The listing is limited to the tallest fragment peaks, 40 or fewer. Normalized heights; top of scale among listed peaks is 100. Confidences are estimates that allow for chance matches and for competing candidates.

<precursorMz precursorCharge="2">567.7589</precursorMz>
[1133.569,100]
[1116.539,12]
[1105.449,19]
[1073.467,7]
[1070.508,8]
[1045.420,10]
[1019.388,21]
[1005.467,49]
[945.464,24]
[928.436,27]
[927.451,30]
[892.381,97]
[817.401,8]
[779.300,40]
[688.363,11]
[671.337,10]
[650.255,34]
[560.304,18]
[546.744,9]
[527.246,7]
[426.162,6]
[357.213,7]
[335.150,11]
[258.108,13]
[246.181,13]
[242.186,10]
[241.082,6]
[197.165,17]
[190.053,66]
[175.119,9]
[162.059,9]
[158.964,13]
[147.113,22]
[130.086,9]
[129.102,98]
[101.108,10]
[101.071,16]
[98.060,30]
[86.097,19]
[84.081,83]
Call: [+42.0106]-M[+15.9949]QEQGQEVK
Confidence: almost certain
Modified residues: acetylation on the N-terminus and oxidation on M1 | Explained intensity: 46% | Bond coverage: 6 of 8 | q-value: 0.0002 | Protein: Uncharacterized protein (NCAV_0134, A0A2K5ANW8) | Order not shown by the fragments: G5-E7
Peaks accounted for: 84.081 [immonium K-NH3] | 101.071 [immonium Q] | 101.108 [immonium K] | 129.102 [y1-H2O] | 130.086 [y1-NH3] | 147.113 [y1] | 162.059 [a1] | 190.053 [b1] | 246.181 [y2] | 357.213 [y3-H2O] | 560.304 [y5] | 671.337 [y6-NH3] | 688.363 [y6] | 817.401 [y7] | 927.451 [y8-H2O] | 928.436 [y8-NH3] | 945.464 [y8]

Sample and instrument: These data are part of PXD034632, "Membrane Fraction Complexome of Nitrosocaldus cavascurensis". Organism: Candidatus Nitrosocaldus cavascurensis. Sample conditions: material: cell membrane fraction; medium: freshwater medium with 1 mM ammonium chloride and 1 mM pyruvate; setting: bioreactor batch culture at 68 °C, pH 7.0; extract: n-dodecyl-beta-D-maltoside solubilized membrane proteins, blue-native PAGE gel bands. Cleavage enzyme: trypsin. The experiment used Q Exactive HF as its mass spectrometer. Processing: isotope clusters collapsed and converted to charge 1; other peaks left as measured.